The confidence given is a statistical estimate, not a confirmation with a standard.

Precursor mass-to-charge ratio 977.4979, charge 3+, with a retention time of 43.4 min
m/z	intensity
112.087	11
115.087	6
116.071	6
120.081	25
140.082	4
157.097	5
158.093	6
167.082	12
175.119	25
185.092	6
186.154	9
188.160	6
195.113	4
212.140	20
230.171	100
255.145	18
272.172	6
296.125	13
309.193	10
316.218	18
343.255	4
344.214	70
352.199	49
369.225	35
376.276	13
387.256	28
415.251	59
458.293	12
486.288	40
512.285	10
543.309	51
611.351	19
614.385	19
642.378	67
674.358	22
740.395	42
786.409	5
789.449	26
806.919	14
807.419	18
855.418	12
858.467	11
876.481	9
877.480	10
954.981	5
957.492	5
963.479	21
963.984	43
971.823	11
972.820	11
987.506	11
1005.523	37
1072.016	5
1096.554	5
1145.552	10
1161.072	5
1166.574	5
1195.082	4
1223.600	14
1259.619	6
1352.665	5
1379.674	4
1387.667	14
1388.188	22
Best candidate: [TMT6plex]-NAAGVFSEPSESTGAITARDEVE[Methyl]PPR 0.90
Modified residues: a TMT 6/10/11-plex tag on the N-terminus and methylation on E23
Molecular formula: C122[13C]4H201N34[15N]O45
Theoretical neutral mass: 2929.4620 Da
Share of listed intensity explained: 82%
Backbone bonds with an ion: 16 of 25
Source protein: Titin (Ttn, A2ASS6)
Residues: 24306-24331
Taxon: Mus musculus
Neutral mass: 2929.472 Da
Residues the ladder does not order: P9-E11, S12-R19
Fragment matches: [(112.087, "immonium R-NH3"), (120.081, "immonium F"), (157.097, "internal-GV"), (158.093, "y1-NH3"), (167.082, "internal-PS-H2O"), (175.119, "y1"), (185.092, "internal-PS"), (195.113, "internal-PP"), (230.171, "tag ion"), (255.145, "y2-NH3"), (272.172, "y2"), (316.218, "a1"), (344.214, "b1"), (352.199, "y3-NH3"), (369.225, "y3"), (387.256, "a2"), (415.251, "b2"), (458.293, "a3"), (486.288, "b3"), (512.285, "y4"), (543.309, "b4"), (611.351, "y5"), (614.385, "a5"), (642.378, "b5"), (740.395, "y6"), (789.449, "b6"), (806.919, "y15++"), (807.419, "y15++ M+1"), (855.418, "y7"), (858.467, "b7-H2O"), (876.481, "b7"), (877.480, "b7 M+1"), (963.479, "y18++"), (963.984, "y18++ M+1"), (971.823, "precursor-NH3+++"), (987.506, "b8-H2O"), (1005.523, "b8"), (1166.574, "y10-NH3"), (1387.667, "b12-H2O")]

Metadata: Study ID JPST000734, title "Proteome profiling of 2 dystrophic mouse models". Material from Mus musculus was analysed. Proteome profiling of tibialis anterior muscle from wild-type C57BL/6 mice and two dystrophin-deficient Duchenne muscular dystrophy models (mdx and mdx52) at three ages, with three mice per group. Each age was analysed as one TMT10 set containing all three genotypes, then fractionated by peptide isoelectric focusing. The sample: strain: C57BL/6 background; material: tibialis anterior muscle; health: mixed: healthy and Duchenne muscular dystrophy models; time: 16 weeks of age; multiplexed genotypes: wild type, mdx, mdx52 (3 mice each); fraction: IEF fraction 44. Digestion: trypsin. Tandem mass spectra were obtained on Q Exactive by means of HCD fragmentation.